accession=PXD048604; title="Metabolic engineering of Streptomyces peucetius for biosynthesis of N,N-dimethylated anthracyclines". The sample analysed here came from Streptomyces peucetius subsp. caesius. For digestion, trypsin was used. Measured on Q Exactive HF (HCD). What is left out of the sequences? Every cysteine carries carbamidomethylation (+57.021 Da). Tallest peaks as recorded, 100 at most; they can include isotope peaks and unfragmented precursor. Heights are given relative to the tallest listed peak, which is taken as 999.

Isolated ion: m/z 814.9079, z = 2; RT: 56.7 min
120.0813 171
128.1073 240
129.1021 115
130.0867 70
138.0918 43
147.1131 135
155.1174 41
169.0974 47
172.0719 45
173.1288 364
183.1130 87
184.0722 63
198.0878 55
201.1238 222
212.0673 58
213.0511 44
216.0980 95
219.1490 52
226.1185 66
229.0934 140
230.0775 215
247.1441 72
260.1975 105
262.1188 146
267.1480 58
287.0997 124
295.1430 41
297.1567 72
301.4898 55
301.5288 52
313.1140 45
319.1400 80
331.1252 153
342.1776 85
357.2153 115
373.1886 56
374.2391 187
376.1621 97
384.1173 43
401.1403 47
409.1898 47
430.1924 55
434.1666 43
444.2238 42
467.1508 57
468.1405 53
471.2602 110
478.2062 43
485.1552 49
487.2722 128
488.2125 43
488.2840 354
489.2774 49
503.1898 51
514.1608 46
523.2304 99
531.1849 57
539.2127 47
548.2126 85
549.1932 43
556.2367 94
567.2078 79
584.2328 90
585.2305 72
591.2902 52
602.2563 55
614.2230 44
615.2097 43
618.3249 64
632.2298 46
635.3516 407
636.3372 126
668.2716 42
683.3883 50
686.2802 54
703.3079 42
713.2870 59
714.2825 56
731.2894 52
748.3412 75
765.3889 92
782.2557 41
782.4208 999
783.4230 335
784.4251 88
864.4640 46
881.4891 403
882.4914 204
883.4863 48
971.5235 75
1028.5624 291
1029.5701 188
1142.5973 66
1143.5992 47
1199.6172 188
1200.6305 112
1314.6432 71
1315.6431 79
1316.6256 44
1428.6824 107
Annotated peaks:
- 147.1131: y1+ +K
- 260.1975: y2+ +L
- 374.2391: y3+ +N
- 488.2840: y4+ +N
- 635.3516: y5+ +F
- 782.4208: y6+ +F
- 881.4891: y7+ +V
- 1028.5624: y8+ +F
- 1142.5973: y9+ +N
- 1199.6172: y10+ +G
- 1314.6432: y11+ +D
- 1428.6824: y12+ +N
- 201.1238: b2+ +VT
- 430.1924: b4+ +ND
- 129.1021: y1-H2O+
- 130.0867: y1-NH3+
- 357.2153: y3-NH3+
- 471.2602: y4-NH3+
- 618.3249: y5-NH3+
- 765.3889: y6-NH3+
- 864.4640: y7-NH3+
- 183.1130: b2-H2O+
- 297.1567: b3-H2O+
- 584.2328: b6-NH3+
- 731.2894: b7-NH3+
- 173.1288: a2+
- 172.0719: GN internal
- 198.0878: TN-H2O internal
- 216.0980: TN internal
- 219.1490: FV-CO internal
- 229.0934: NN internal
- 230.0775: ND internal
- 247.1441: FV internal
- 262.1188: NF internal
- 267.1480: FF-CO internal
- 287.0997: NDG internal
- 295.1430: FF internal
- 313.1140: TND-H2O internal
- 319.1400: GNF internal
- 331.1252: TND internal
- 342.1776: NNL internal
- 376.1621: FNN internal
- 401.1403: NDGN internal
- 409.1898: FFN internal
- 434.1666: DGNF internal
- 523.2304: FFNN internal
- 120.0813: imm(F)
- 783.4230: y6+ M+1
- 784.4251: y6+ M+2
- 882.4914: y7+ M+1
- 1029.5701: y8+ M+1
- 1143.5992: y9+ M+1
- 1200.6305: y10+ M+1
- 1315.6431: y11+ M+1
Putative peptide: VTNDGNFVFFNNLK
Match confidence: 99%
Modifications: none; Formula: C75H109N19O22; Error: +1.1 ppm; Explained intensity: 74%; Bond coverage: 12 of 13; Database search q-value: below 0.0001; Taxon: Streptomyces peucetius; Measured neutral mass: 1627.801 Da; Order taken from the database: V1-T2